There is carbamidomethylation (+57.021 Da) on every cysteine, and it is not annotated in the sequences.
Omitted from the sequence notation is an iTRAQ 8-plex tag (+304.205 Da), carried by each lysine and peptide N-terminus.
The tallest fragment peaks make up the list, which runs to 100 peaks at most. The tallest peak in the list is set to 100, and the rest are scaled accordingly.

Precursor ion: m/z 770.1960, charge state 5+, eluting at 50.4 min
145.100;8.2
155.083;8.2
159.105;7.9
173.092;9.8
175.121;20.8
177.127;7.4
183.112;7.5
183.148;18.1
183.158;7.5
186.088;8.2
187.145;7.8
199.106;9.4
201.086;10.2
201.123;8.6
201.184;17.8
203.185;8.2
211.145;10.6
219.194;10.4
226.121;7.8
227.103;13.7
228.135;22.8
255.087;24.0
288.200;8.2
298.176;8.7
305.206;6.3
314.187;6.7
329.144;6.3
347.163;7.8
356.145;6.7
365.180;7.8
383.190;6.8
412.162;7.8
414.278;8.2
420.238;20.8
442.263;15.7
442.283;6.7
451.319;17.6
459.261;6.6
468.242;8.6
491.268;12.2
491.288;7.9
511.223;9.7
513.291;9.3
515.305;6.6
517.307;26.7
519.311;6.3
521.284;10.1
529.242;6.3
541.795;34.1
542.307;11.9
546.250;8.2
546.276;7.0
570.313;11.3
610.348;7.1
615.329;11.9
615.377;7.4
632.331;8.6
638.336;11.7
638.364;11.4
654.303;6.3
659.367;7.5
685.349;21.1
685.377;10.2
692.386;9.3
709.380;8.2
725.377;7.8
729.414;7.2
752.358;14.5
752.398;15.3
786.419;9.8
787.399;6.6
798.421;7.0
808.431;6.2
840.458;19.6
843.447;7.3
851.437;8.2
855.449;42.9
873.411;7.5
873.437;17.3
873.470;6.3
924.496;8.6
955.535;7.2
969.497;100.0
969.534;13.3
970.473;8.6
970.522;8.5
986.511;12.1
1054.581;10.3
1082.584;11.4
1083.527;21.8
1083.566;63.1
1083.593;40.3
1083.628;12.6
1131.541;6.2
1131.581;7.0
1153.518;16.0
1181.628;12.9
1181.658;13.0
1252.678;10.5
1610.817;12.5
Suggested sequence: HAGDLGNIVANADGVAEATIVDNQIPLSGPN(deam)SVVGR isolated at M+1
Certainty: 0.65
Next best: HAGDLGNIVAN(deam)ADGVAEATIVDNQIPLSGPN(deam)SVVGR, probability 0.10; HAGDLGNIVANADGVAEATIVDN(deam)QIPLSGPN(deam)SVVGR, probability 0.10
From protein: Superoxide dismutase [Cu-Zn] (Ahy_A03g016970, A0A445E4U2)
Protein's organism: Arachis hypogaea
Measured neutral mass: 3845.944 Da (M+1 peak)
Fragment annotation, taking the likeliest candidate: 175.121 -> y1; 298.176 -> internal-PLS; 314.187 -> y3-NH3; 329.144 -> internal-VDN; 414.278 -> a1; 442.263 -> b1; 517.307 -> y5; 541.795 -> b8++; 632.331 -> y6; 685.349 -> b4; 786.419 -> y8; 798.421 -> b5; 855.449 -> b6; 873.437 -> y9; 969.497 -> b7; 969.534 -> y19++; 986.511 -> y10; 1054.581 -> a8; 1082.584 -> b8; 1083.566 -> y11; 1083.593 -> b8 M+1; 1181.658 -> b9; 1252.678 -> b10

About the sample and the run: Origin (species): Arachis hypogaea. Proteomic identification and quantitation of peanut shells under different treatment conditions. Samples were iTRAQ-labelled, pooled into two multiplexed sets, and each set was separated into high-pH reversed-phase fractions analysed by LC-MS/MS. Sample details: run type: fraction series; material: shell; extract: high-pH reversed-phase peptide fraction; itraq channels: mixed treatment conditions. Proteins were cut into peptides with trypsin. Which instrument? TripleTOF 5600.